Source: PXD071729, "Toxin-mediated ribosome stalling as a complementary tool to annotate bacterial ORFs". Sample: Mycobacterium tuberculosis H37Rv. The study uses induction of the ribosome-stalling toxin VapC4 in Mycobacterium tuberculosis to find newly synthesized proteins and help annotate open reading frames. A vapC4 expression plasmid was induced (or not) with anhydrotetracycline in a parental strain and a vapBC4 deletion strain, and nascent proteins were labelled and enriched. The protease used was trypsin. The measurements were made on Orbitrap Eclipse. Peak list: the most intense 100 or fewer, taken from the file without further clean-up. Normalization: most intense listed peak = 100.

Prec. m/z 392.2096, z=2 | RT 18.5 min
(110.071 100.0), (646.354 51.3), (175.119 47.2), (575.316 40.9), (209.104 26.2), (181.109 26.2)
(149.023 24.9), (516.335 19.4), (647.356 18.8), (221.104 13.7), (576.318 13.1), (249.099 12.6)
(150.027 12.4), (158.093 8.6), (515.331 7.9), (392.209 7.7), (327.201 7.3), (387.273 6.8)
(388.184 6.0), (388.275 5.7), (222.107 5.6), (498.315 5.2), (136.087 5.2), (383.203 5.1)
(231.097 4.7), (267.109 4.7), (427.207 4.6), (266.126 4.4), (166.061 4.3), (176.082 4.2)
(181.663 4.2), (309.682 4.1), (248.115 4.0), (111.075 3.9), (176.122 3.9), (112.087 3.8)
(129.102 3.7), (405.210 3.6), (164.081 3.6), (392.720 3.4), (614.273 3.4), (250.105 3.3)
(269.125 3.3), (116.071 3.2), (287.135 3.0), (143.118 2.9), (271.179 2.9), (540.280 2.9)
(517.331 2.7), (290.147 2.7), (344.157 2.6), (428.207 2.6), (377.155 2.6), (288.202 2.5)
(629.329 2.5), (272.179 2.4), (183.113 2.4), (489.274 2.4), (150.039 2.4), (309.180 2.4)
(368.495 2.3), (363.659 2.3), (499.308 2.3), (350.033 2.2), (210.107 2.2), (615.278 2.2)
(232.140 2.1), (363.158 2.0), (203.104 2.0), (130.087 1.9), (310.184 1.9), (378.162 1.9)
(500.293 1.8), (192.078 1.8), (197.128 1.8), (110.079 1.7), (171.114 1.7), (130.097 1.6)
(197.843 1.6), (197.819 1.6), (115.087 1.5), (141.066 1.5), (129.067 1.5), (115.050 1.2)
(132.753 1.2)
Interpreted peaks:
| m/z | ion |
|---|---|
| 175.119 | y(1) |
| 405.210 | y(3) |
| 575.316 | y(5) |
| 646.354 | y(6) |
| 209.104 | b(2) |
| 266.126 | b(3) |
| 158.093 | y(1)-NH3 |
| 287.135 | y(2)-NH3 |
| 388.184 | y(3)-NH3 |
| 629.329 | y(6)-NH3 |
| 248.115 | b(3)-H2O |
| 181.109 | a(2) |
| 383.203 | prec-H2O²⁺ |
| 392.209 | prec²⁺ |
| 129.067 | internal AG |
| 143.118 | internal GL-CO |
| 171.114 | internal GL |
| 203.104 | internal TE-CO |
| 231.097 | internal TE |
| 110.071 | Imm-H |
| 112.087 | Imm-R-NH3 |
| 111.075 | Imm-H isotope |
| 176.122 | y(1) isotope |
| 210.107 | b(2) isotope |
| 576.318 | y(5) isotope |
| 647.356 | y(6) isotope |
Hits:
1. HAGLTER - 95%
Modified residues: none; Chemical formula: C32H54N12O11; Calculated mass: 782.4035 Da; Precursor error: +1.5 ppm; Share of listed intensity explained: 61%; Bonds covered: 5 of 6; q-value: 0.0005; Organism: Mycobacterium tuberculosis; Measured neutral mass: 782.405 Da